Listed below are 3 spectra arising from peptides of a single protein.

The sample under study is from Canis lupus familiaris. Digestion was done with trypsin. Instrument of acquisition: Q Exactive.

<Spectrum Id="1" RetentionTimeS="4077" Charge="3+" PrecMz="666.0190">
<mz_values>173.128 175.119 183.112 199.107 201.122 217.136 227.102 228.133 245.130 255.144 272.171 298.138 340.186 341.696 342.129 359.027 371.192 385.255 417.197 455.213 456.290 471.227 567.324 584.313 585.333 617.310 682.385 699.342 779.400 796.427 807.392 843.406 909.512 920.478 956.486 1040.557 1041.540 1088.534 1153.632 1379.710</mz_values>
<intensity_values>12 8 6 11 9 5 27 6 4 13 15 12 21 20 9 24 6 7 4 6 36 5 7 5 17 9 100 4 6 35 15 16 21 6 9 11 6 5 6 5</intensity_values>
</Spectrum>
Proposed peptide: LSSTLDPELMLNPEALPR
Reliability: near certain, 99%
Runners-up: n/a
Annotated peaks: 682.39 y(6)+; 456.29 y(4)+; 796.43 y(7)+; 227.10 internal-PE; 340.19 internal-PEL; 909.51 y(8)+; 341.70 y(6)++; 585.33 y(5)+; 843.41 b(8)+; 272.17 y(2)+; 255.14 y(2)-NH3+; 173.13 a(2)+; 298.14 internal-PEA; 1040.56 y(9)+; 199.11 internal-PE-CO; 201.12 b(2)+; 617.31 b(6)+; 342.13 internal-DPE; 956.49 b(9)+; 175.12 y(1)+; 567.32 y(5)-H2O+; 385.26 y(3)+; 779.40 y(7)-NH3+; 183.11 b(2)-H2O+; 371.19 b(4)-H2O+; 1153.63 y(10)+; 228.13 internal-LN; 455.21 internal-LDPE; 217.14 internal-LM-CO; 471.23 internal-PELM; 417.20 internal-STLD; 245.13 internal-LM

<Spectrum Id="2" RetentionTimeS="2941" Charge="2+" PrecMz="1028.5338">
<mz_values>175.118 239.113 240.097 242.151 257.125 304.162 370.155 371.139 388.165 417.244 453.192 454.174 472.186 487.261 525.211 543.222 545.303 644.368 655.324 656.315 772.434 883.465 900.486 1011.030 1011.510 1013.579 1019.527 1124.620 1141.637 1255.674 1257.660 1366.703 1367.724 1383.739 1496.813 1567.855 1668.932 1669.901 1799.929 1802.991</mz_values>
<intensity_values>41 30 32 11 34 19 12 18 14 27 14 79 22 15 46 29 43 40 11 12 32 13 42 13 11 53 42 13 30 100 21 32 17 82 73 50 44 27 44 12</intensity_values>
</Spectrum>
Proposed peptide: QQMTALQNQLQQVQLER
Reliability: near certain, 99%
Runners-up: n/a
Annotated peaks: 1255.67 y(10)+; 1383.74 y(11)+; 1496.81 y(12)+; 1013.58 y(8)+; 1567.86 y(13)+; 1799.93 y(15)+; 545.30 y(4)+; 900.49 y(7)+; 1019.53 p-H2O++; 175.12 y(1)+; 644.37 y(5)+; 257.13 b(2)+; 240.10 b(2)-NH3+; 772.43 y(6)+; 1366.70 y(11)-NH3+; 1141.64 y(9)+; 239.11 b(2)-H2O+; 543.22 b(5)-NH3+; 417.24 y(3)+; 472.19 b(4)-NH3+; 304.16 y(2)+; 371.14 b(3)-NH3+; 388.17 b(3)+; 883.47 y(7)-NH3+; 1124.62 y(9)-NH3+; 370.16 b(3)-H2O+; 656.32 b(6)-NH3+; 655.32 b(6)-H2O+; 242.15 internal-LQ

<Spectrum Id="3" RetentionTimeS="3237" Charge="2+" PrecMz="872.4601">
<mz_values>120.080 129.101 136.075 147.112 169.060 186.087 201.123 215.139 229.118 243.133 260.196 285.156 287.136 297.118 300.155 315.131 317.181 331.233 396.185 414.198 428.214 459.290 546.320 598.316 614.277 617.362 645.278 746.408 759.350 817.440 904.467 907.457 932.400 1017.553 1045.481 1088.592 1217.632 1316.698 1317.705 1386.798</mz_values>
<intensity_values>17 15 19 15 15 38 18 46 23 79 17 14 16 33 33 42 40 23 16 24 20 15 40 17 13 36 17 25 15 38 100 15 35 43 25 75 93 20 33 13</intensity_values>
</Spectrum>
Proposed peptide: LEGQVEALSAEASQALK
Reliability: near certain, 99%
Runners-up: n/a
Annotated peaks: 904.47 y(9)+; 1217.63 y(12)+; 243.13 b(2)+; 1088.59 y(11)+; 215.14 a(2)+; 1017.55 y(10)+; 315.13 internal-EGQ; 546.32 y(5)+; 186.09 internal-GQ; 817.44 y(8)+; 617.36 y(6)+; 300.16 b(3)+; 297.12 internal-EGQ-H2O; 746.41 y(7)+; 414.20 internal-EGQV; 331.23 y(3)+; 229.12 internal-VE; 428.21 b(4)+; 1316.70 y(13)+; 201.12 internal-LS; 260.20 y(2)+; 287.14 internal-ASQ; 129.10 y(1)-H2O+; 147.11 y(1)+; 459.29 y(4)+; 285.16 internal-GQV

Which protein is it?
Golgin A3 (GOLGA3, A0A8C0PBI3).

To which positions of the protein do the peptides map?
LSSTLDPELMLNPEALPR (177-194), LEGQVEALSAEASQALK (407-423), QQMTALQNQLQQVQLER (528-544).

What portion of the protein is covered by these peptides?
3% (52 of 1498 residues).